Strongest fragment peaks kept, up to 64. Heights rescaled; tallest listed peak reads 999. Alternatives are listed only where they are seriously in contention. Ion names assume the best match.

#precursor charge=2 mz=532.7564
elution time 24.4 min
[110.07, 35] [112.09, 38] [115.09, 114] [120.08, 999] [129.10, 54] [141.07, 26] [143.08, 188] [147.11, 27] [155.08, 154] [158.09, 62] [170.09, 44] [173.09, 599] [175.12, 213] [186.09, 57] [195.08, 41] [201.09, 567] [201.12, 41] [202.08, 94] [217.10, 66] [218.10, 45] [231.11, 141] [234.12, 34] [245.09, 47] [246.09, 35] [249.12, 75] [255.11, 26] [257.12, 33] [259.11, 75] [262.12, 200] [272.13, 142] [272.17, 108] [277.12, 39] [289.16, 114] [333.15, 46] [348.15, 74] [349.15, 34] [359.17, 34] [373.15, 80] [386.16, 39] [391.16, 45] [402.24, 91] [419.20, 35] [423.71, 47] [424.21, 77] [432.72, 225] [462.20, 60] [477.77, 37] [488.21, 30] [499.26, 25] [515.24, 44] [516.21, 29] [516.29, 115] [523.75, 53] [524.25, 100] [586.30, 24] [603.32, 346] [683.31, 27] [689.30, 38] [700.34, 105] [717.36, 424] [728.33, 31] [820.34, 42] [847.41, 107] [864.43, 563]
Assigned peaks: 112.09 is imm R-17, 120.08 is imm F, 158.09 is y1-17, 173.09 is a2, 175.12 is y1, 201.09 is b2, 202.08 is internal-NS, 234.12 is internal-FN-28, 249.12 is internal-EF-28, 259.11 is internal-EF-18, 262.12 is internal-FN, 277.12 is internal-EF, 289.16 is y2, 348.15 is b3, 349.15 is internal-FNS, 402.24 is y3, 423.71 is y7-18^2+, 424.21 is y7-17^2+, 432.72 is y7^2+, 462.20 is b4, 499.26 is y4-17, 516.29 is y4, 523.75 is parent-18^2+, 524.25 is parent-17^2+, 586.30 is y5-17, 603.32 is y5, 700.34 is y6-17, 717.36 is y6, 847.41 is y7-17, 864.43 is y7
Possible peptides:
- AEFNSNLNR (almost certain, 99%)
Bond coverage: 7 of 8 | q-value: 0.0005 | Source protein: PHD finger protein 10 (PHF10, Q8WUB8) | Position in protein: 208-216 | Protein's organism: Homo sapiens | Neutral mass: 1063.498 Da

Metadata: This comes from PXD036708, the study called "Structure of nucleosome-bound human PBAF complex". Taxon: Homo sapiens. PBAF (expressed in Expi293F cells) mixed 1:1 with acetylated nucleosome plus ADP-BeF3, cross-linked with DSS, acetone precipitated, reduced, alkylated, trypsin digested, C18 desalted; EASY-nLC, Q Exactive DDA, pLink2 analysis. Peptides were generated by digestion with trypsin. Instrument: Q Exactive, HCD.